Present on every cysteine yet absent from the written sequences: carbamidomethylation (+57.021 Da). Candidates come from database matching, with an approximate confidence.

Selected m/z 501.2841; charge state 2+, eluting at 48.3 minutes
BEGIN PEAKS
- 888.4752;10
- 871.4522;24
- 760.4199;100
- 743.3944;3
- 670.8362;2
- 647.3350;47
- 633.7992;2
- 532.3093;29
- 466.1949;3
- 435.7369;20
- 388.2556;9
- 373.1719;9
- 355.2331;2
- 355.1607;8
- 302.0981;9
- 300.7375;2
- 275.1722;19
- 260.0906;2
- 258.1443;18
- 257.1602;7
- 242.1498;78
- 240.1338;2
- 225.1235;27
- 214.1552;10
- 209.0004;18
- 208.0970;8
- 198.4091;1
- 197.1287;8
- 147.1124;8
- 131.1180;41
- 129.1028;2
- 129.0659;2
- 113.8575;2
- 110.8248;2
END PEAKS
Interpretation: IQIDGSIQK [99%]
PTMs: none
Theoretical neutral mass: 1000.5553 Da
Precursor mass error: -1.7 ppm
Intensity explained: 79%
Bond coverage: 7 of 8
Organism: Liquorilactobacillus hordei
Neutral mass: 1000.554 Da
Order not fixed by the main ion series: G5-S6
Peak labels:
  129.1028 y1-H2O
  147.1124 y1
  214.1552 a2
  225.1235 b2-NH3
  242.1498 b2
  257.1602 y2-H2O
  258.1443 y2-NH3
  275.1722 y2
  355.2331 b3
  373.1719 int IDGS
  388.2556 y3
  435.7369 y8-H2O^2+
  532.3093 y5
  647.3350 y6
  743.3944 y7-NH3
  760.4199 y7
  871.4522 y8-NH3
  888.4752 y8

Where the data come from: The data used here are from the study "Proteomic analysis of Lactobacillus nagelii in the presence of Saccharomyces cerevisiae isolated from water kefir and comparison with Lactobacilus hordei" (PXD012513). Sample conditions: organism: Liquorilactobacillus hordei; strain: TMW 1.1822; material: whole culture cells; treatment: none (single culture); time: 10 hour; medium: water kefir medium. The proteins were cleaved with trypsin. Mass spectrometer Q Exactive HF, fragmentation HCD.